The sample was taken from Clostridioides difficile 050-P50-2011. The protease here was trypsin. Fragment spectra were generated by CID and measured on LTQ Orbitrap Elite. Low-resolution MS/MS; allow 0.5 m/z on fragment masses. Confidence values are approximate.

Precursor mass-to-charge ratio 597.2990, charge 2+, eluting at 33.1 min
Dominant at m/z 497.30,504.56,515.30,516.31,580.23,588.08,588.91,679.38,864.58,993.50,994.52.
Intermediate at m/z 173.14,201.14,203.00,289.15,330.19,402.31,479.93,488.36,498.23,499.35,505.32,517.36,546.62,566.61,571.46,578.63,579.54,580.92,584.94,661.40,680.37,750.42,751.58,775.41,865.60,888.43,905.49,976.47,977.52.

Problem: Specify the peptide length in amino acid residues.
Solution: Its length is 10 residues.

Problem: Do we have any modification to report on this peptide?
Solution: No reportable modification.

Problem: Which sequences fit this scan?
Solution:
  TVENAYNLNR 99%

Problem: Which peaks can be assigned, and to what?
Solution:
289.15: y2
402.31: y3
516.31: y4
679.38: y5
750.42: y6
864.58: y7
993.50: y8
201.14: b2
330.19: b3
515.30: b5
905.49: b8
976.47: y8-NH3
488.36: y8-H2O²⁺
775.41: b7-NH3
888.43: b8-NH3
173.14: a2
497.30: y8²⁺ or b5-H2O
588.08: p-H2O²⁺
517.36: y4 13C
680.37: y5 13C
751.58: y6 13C
865.60: y7 13C
977.52: y8-NH3 13C
994.52: y8 13C

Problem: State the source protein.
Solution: Hydrolase (SAMEA1402366_00732, A0AB74R0J5), residues 92 to 101 (not unique: other genes encoding it, 4).

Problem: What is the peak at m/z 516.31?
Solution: m/z 516.31 is labelled y4, which refers to the last 4 residues (NLNR), charge 1+.